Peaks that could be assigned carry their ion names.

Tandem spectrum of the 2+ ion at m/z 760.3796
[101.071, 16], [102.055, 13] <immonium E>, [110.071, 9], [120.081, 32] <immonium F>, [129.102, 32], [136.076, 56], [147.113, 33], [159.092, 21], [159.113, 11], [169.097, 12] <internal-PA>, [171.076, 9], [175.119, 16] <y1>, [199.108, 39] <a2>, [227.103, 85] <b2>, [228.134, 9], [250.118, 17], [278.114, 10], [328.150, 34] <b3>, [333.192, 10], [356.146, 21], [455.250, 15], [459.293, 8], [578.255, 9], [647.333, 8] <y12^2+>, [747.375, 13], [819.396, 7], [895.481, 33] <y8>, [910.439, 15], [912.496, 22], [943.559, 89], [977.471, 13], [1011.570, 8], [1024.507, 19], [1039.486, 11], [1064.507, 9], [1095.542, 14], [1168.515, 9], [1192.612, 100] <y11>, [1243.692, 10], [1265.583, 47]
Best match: PETPAEGFNFVVGR (prob. 0.90)
Modifications: none
Elemental formula: C69H102N18O21
Theoretical neutral mass: 1518.7467 Da
Precursor mass error: -1.3 ppm
Backbone bonds with an ion: 4 of 13
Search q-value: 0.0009
Neutral mass: 1518.745 Da
Order not shown by the fragments: P1-E2, P4-E6, G7-G13

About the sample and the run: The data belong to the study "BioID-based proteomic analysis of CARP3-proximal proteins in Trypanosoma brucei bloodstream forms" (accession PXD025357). The sample analysed here came from Trypanosoma brucei. Peptides were produced with trypsin as the protease. The measurements were made on Q Exactive. Charge deconvolution was applied to those fragments whose charge was readable.